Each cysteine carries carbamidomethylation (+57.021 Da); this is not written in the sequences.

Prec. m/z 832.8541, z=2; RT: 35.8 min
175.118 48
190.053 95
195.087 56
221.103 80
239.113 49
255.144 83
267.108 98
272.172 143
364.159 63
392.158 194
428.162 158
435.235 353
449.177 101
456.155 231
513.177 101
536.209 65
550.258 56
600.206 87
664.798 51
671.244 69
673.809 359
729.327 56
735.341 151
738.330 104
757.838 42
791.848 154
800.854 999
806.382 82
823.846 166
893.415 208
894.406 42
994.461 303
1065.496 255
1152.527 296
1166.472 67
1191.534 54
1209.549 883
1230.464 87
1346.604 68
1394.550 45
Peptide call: [Acetyl]-M[Oxidation]EHGSATSAGQDYPR, probability 0.99
Modified residues: acetylation on the N-terminus and oxidation on M1
Matched intensity: 94%
Backbone bonds with an ion: 13 of 14
Precursor neutral mass: 1663.694 Da
Fragment matches:
y1 175.118
b1 190.053
int(HG) 195.087
int(EH-CO) 239.113
y2-NH3 255.144
int(EH) 267.108
y2 272.172
b3-CH4SO 392.158
a3 428.162
y3 435.235
b4-CH4SO 449.177
b3 456.155
b4 513.177
b5-CH4SO 536.209
y4 550.258
b5 600.206
y13-H2O++ 664.798
b6 671.244
y13++ 673.809
y14-H2O++ 729.327
y6 735.341
y14++ 738.330
prec-CH4SO++ 800.854
y7 806.382
prec-H2O++ 823.846
y8 893.415
y9 994.461
y10 1065.496
y11 1152.527
b12-CH4SO 1166.472
y12-H2O 1191.534
y12 1209.549
b12 1230.464
y13 1346.604

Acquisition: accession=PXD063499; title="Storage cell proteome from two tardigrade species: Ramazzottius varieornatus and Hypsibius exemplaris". Organisms in this study: Ramazzottius varieornatus and Hypsibius exemplaris. Proteins were proteolysed with trypsin. The peptide ions were fragmented by HCD; the mass spectrometer was Orbitrap Exploris 480.